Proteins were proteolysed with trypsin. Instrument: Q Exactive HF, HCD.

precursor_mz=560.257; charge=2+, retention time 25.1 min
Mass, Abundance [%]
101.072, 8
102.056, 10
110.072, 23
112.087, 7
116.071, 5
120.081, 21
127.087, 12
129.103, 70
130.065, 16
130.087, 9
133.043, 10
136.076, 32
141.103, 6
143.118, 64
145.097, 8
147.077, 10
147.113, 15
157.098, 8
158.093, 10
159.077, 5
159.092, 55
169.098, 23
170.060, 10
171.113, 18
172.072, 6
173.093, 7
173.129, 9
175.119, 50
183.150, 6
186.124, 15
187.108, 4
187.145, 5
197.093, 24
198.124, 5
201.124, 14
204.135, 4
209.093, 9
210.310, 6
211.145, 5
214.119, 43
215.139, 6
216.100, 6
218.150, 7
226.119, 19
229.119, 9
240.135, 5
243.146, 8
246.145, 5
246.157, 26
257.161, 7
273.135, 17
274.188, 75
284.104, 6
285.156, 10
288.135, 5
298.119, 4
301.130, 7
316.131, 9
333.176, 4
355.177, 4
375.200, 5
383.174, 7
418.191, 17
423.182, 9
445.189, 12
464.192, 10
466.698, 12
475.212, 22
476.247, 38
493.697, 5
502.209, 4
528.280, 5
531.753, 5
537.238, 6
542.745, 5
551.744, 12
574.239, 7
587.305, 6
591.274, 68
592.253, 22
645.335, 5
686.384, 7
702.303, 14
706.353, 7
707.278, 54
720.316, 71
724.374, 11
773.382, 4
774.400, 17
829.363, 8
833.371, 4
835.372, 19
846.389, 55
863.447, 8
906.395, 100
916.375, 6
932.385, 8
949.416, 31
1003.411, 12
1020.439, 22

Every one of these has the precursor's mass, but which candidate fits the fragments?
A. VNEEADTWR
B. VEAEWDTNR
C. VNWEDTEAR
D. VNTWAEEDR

It is C, VNWEDTEAR. The number of matched b and y ions is 4 for A, 3 for B, 9 for C and 4 for D.

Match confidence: 99%
Fragment annotation: 175.12 -> y1, 246.16 -> y2, 375.20 -> y3, 476.25 -> y4, 591.27 -> y5, 720.32 -> y6, 906.40 -> y7, 1020.44 -> y8, 214.12 -> b2, 158.09 -> y1-NH3, 702.30 -> y6-H2O, 445.19 -> y7-NH3²⁺, 1003.41 -> y8-NH3, 502.21 -> y8-NH3²⁺, 197.09 -> b2-NH3, 383.17 -> b3-NH3, 186.12 -> a2, 551.74 -> precursor-NH3²⁺, 102.06 -> imm. E, 112.09 -> imm. R-NH3, 159.09 -> imm. W